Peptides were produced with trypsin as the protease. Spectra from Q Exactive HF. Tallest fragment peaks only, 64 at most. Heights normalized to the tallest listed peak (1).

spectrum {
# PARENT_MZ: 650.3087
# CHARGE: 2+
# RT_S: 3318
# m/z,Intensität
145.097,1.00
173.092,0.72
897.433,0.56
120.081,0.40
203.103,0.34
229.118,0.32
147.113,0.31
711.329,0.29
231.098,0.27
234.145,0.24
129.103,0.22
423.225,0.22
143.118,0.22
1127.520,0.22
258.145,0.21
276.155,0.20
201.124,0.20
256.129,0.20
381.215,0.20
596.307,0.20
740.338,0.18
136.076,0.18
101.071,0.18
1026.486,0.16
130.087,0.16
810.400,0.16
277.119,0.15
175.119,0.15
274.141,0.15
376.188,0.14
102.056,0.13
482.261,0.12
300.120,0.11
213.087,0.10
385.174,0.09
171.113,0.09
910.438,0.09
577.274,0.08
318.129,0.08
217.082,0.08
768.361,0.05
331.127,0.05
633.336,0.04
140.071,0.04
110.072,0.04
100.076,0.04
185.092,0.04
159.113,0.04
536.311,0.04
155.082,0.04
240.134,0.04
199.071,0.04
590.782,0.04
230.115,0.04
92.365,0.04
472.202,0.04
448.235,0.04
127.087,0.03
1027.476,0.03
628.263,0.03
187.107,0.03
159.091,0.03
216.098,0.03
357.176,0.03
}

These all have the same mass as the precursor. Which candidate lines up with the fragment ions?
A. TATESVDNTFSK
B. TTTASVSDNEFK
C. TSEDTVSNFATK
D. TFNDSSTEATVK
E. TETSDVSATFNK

Which one? A, TATESVDNTFSK. For the b and y ions, the match counts are 12 for A, 3 for B, 2 for C, 1 for D and 2 for E.

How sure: firm, 99%
What each peak is: {"imm E": 102.056, "imm F": 120.081, "y1-18": 129.103, "y1-17": 130.087, "a2": 145.097, "y1": 147.113, "b2-18": 155.082, "SV-28 internal": 159.113, "b2": 173.092, "SV internal": 187.107, "ES-18 internal": 199.071, "TE-28 internal": 203.103, "TE-18 internal": 213.087, "NT internal": 216.098, "ES internal": 217.082, "TE internal": 231.098, "y2": 234.145, "b3-18": 256.129, "b3": 274.141, "TES-18 internal": 300.120, "TES internal": 318.129, "DNT internal": 331.127, "y3": 381.215, "b4-18": 385.174, "b5-18": 472.202, "y4": 482.261, "y11-18^2": 590.782, "y5": 596.307, "y6": 711.329, "y7": 810.400, "y8": 897.433, "y9": 1026.486, "y10": 1127.520}